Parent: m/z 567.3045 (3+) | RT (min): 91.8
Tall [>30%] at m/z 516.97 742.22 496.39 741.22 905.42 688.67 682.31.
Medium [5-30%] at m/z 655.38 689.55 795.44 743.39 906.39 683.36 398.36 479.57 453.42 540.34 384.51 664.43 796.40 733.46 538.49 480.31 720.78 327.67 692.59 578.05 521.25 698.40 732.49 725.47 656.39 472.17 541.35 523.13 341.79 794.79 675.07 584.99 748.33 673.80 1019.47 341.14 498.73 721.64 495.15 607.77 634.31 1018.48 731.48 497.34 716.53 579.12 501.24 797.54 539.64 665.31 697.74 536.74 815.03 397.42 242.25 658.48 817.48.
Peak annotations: 242.25 (y2 +SK(+8)); 655.38 (y5 +NWL); 742.22 (y6 +S); 905.42 (y7 +Y); 453.42 (y7(2+)); 1018.48 (y8 +L); 698.40 (y11(2+) +R(+10)PI); 741.22 (y12(2+) +S); 815.03 (y13(2+) +M(ox)); 472.17 (b4); 682.31 (b6 +PI); 341.79 (b6(2+)); 795.44 (b7 +L); 398.36 (b7(2+)); 523.13 (b9(2+) +YS); 732.49 (y12-H2O(2+)); 664.43 (b11-H2O(2+) or b6-H2O); 656.39 (y5 isotope); 743.39 (y6 isotope); 796.40 (b7 isotope); 906.39 (y7 isotope)
Matches:
1. AM(ox)SR(+10)PILYSNWLSK(+8) (secure, 99%)
PTMs: oxidation on M2, a heavy SILAC label on R4 and a heavy SILAC label on K14
Molecular formula: C64[13C]12H120N14[15N]6O21S
Bonds covered: 9 of 13
Taxon: Homo sapiens

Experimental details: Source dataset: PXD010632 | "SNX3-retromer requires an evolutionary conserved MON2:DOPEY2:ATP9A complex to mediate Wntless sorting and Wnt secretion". Species of origin: Homo sapiens. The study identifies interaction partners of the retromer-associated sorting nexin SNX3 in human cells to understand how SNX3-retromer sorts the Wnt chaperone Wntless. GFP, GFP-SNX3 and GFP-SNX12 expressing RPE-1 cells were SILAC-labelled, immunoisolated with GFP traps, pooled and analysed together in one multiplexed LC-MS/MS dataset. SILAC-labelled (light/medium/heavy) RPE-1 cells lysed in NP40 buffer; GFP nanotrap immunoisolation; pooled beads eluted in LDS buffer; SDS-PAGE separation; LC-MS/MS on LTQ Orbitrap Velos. Conditions of this sample: strain: RPE-1; material: cell lysate; extract: GFP nanotrap immunoprecipitation; silac channels: GFP (light), GFP-SNX3 (medium), GFP-SNX12 (heavy). Enzyme: trypsin. Run on LTQ Orbitrap Velos, fragmented with CID. Fragment masses are of low resolution, good to about 0.5 m/z.